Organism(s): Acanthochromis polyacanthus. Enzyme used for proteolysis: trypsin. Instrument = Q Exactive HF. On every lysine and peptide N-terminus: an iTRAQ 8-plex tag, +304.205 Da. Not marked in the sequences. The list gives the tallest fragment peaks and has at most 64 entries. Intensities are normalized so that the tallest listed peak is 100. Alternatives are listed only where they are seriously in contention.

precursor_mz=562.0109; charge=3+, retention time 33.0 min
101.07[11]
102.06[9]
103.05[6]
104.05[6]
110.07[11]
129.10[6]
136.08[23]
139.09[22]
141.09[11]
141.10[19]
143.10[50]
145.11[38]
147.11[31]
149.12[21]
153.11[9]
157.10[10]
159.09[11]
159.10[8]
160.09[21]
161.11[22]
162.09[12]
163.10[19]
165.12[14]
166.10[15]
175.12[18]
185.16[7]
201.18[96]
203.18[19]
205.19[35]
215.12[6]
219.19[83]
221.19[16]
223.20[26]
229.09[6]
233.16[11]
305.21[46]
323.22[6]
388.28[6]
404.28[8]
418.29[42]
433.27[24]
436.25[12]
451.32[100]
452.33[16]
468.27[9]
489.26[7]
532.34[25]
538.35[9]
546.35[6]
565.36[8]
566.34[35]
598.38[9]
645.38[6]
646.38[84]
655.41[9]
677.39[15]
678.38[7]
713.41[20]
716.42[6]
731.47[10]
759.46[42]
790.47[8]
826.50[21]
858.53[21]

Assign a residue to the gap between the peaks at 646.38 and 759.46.
Observed 113.08, residue mass 113.08, matched to leucine or isoleucine (L/I).

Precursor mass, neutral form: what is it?
1683.011 Da, i.e. (m/z − 1.00728) × 3.

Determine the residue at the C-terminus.
Lysine [K].

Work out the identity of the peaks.
305.21 (intact tag) | 418.29 (b1) | 451.32 (y1) | 532.34 (b2) | 566.34 (y2) | 646.38 (b3) | 713.41 (y3) | 731.47 (a4) | 759.46 (b4) | 826.50 (y4) | 858.53 (b5)

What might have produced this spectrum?
LNNLVLFDK - high

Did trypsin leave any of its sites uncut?
Missed cleavages: none.

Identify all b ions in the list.
b1, b2, b3, b4 and b5.

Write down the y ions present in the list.
y1, y2, y3 and y4.

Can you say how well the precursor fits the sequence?
Calculation gives m/z 562.0133, hence an error of -4.3 ppm.